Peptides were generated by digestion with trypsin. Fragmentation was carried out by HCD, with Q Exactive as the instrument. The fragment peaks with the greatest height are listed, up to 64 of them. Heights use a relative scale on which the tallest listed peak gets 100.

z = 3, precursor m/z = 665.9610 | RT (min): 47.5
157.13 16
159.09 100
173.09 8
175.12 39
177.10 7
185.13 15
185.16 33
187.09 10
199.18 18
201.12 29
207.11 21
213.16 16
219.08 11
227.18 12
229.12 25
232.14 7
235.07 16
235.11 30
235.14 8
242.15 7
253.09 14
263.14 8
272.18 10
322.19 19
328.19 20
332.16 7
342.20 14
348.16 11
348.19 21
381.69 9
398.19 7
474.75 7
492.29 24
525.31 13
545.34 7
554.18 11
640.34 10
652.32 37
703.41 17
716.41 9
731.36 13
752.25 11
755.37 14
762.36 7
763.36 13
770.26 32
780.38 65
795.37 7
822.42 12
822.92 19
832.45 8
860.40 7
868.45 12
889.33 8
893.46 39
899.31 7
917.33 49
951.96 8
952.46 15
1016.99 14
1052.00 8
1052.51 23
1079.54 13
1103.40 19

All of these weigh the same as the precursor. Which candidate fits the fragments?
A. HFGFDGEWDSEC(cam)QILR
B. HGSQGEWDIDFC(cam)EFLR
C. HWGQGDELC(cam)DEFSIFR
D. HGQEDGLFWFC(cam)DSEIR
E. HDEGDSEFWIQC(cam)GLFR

(E)
Matching b and y ions: 1 for A, 1 for B, 2 for C, 1 for D and 12 for E.

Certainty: 0.99
Fragment assignments: 159.09 immonium W; 175.12 y1; 242.15 int. IQ; 253.09 b2; 322.19 y2; 492.29 y4; 554.18 b5; 652.32 y5; 752.25 b7-H2O; 763.36 y6-NH3; 770.26 b7; 780.38 y6; 889.33 a8; 893.46 y7; 899.31 b8-H2O; 917.33 b8; 1079.54 y8; 1103.40 b9